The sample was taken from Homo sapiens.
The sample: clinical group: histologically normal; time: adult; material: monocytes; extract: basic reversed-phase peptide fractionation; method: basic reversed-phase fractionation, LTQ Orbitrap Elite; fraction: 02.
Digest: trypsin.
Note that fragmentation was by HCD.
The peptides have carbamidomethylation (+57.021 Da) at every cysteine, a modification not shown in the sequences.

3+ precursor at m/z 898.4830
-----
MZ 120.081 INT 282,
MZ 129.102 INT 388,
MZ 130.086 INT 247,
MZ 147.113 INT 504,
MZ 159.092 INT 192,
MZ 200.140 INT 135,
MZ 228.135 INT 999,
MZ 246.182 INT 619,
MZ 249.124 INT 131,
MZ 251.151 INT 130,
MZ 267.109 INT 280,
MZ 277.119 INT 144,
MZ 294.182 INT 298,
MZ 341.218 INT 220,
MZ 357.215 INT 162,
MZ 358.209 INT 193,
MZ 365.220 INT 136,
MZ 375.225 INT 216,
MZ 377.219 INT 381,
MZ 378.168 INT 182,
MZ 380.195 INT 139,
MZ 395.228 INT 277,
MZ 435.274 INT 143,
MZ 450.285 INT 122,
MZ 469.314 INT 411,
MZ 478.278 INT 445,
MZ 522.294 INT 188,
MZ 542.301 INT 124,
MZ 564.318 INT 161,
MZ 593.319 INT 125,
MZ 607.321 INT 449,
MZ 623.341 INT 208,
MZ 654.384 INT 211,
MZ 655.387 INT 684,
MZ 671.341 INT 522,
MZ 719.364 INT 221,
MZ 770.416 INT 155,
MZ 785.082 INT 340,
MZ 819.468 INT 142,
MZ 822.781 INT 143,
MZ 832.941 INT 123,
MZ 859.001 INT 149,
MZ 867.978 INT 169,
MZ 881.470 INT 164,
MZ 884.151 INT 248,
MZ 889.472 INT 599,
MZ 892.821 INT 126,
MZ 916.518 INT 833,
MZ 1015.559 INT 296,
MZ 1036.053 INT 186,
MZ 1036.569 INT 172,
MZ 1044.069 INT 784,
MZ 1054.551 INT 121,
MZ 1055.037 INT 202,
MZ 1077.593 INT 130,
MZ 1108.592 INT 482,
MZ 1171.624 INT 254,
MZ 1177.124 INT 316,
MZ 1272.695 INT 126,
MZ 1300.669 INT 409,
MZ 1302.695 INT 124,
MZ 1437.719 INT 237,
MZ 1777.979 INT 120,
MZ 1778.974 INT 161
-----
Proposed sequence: [Carbamyl]-ALLHEGPESPHRPSLIPPVTFEVK
Confidence: very strong
Mods: carbamylation on the N-terminus
Elemental formula: C123H193N33O35
Calculated mass: 2692.4337 Da
Error: -2.4 ppm
Explained intensity: 66%
Cleavages seen: 13 of 23
Source protein: Phosphatidylinositol 3,4,5-trisphosphate 5-phosphatase 1 (INPP5D, Q92835)
Protein's organism: Homo sapiens
Observed mass: 2692.427 Da
Order not shown by the fragments: A1-L2, P7-S9, P10-I16, P18-V19
Matched peaks: 120.081 -> F immonium; 129.102 -> y1-H2O; 130.086 -> y1-NH3; 147.113 -> y1; 200.140 -> a2; 228.135 -> b2; 246.182 -> y2; 249.124 -> internal TF; 251.151 -> internal LH; 267.109 -> internal HE; 277.119 -> internal FE; 294.182 -> internal PPV; 341.218 -> b3; 357.215 -> y3-H2O; 375.225 -> y3; 378.168 -> internal TFE; 380.195 -> internal LHE; 395.228 -> internal PPVT; 450.285 -> a4; 478.278 -> b4; 522.294 -> y4; 542.301 -> internal PPVTF; 607.321 -> b5; 623.341 -> y5; 671.341 -> internal PPVTFE; 785.082 -> y21+++; 819.468 -> y7; 822.781 -> y22+++; 859.001 -> y15++; 889.472 -> b16++; 916.518 -> y8; 1015.559 -> y18++; 1036.053 -> b19++; 1044.069 -> y19++; 1108.592 -> y20++; 1177.124 -> y21++